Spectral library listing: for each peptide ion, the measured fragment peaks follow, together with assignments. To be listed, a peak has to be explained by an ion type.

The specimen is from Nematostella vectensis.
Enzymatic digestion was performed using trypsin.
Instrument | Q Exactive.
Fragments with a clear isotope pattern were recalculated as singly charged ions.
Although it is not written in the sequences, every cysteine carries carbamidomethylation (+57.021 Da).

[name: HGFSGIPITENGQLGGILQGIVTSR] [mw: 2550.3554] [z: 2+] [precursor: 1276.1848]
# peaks
2210.198 : 4% [y22]
1953.086 : 72% [y19]
1936.038 : 4% [y19-NH3]
1742.952 : 10% [y17]
1641.894 : 5% [y16]
1512.843 : 16% [y15]
1451.737 : 3% [b14]
1398.812 : 6% [y14]
1338.638 : 4% [b13]
1267.682 : 28% [prec-NH3++]
1267.193 : 13% [prec-H2O++]
1213.730 : 12% [y12]
1100.627 : 11% [y11]
1039.531 : 5% [b10]
977.038 : 7% [y19++]
910.468 : 2% [b9]
873.522 : 8% [y8]
809.430 : 13% [b8]
760.427 : 6% [y7]
632.373 : 12% [y6]
599.294 : 100% [b6]
581.284 : 9% [b6-H2O]
571.301 : 36% [a6]
486.207 : 11% [b5]
462.267 : 7% [y4]
429.190 : 4% [b4]
411.179 : 5% [b4-H2O]
363.199 : 7% [y3]
342.157 : 7% [b3]
324.146 : 5% [b3-H2O]
195.088 : 13% [b2]
END
Match confidence: high

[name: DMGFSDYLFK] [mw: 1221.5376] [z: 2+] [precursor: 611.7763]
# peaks
976.475 : 57% [y8]
919.461 : 8% [y7]
772.388 : 33% [y6]
570.329 : 11% [y4]
479.212 : 5% [internal SDYL]
407.266 : 7% [y3]
366.130 : 11% [internal SDY]
304.096 : 20% [b3]
294.181 : 24% [y2]
261.159 : 7% [internal LF]
247.075 : 32% [b2]
233.165 : 10% [internal LF-CO]
219.080 : 100% [a2]
147.113 : 17% [y1]
136.075 : 25% [imm(Y)]
130.086 : 8% [y1-NH3]
129.102 : 34% [y1-H2O]
120.081 : 62% [imm(F)]
104.053 : 19% [imm(M)]
88.040 : 7% [a1]
86.097 : 81% [imm(L/I)]
END
Match confidence: high

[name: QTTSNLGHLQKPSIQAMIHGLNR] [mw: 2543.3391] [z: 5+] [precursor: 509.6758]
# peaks
2315.238 : 14% [y21]
2214.192 : 56% [y20]
2127.144 : 22% [y19]
2013.113 : 14% [y18]
1900.035 : 45% [y17]
1843.010 : 42% [y16]
1705.947 : 19% [y15]
1464.810 : 18% [y13]
1336.713 : 79% [y12]
1239.663 : 13% [y11]
1039.550 : 25% [y9]
1022.525 : 29% [y9-NH3]
911.490 : 18% [y8]
840.449 : 20% [y7]
709.409 : 24% [y6]
596.325 : 100% [y5]
514.224 : 21% [b5-H2O]
506.074 : 21% [prec-H2O^5]
459.268 : 74% [y4]
242.150 : 17% [internal LQ]
201.123 : 17% [internal SI]
185.092 : 20% [internal PS]
END
Match confidence: high